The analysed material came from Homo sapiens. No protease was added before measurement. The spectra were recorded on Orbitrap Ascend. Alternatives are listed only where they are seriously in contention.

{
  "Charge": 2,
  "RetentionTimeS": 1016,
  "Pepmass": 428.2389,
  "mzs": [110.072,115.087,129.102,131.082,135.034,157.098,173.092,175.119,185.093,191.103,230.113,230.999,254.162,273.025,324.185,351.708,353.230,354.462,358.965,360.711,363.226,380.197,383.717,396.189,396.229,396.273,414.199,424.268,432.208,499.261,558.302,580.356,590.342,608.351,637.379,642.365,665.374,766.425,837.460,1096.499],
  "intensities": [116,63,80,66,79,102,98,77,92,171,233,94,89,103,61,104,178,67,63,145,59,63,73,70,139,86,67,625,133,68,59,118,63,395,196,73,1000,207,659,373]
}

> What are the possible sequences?
RPVAPSGTA [99%]

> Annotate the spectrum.
int. PS-CO = 157.098; y2-H2O = 173.092; int. PS = 185.093; y2 = 191.103; y3-H2O = 230.113; b2 = 254.162; b7-H2O++ = 324.185; b3 = 353.230; b8++ = 383.717; a4 = 396.273; y5-H2O = 414.199; b4 = 424.268; y5 = 432.208; a6 = 580.356; b6-H2O = 590.342; b6 = 608.351; a7 = 637.379; b7 = 665.374; b8 = 766.425

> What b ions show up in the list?
b2, b3, b4, b6, b7 and b8.

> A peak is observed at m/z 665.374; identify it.
Ion b7 is the peak at m/z 665.374: the first 7 residues (RPVAPSG), charge 1+.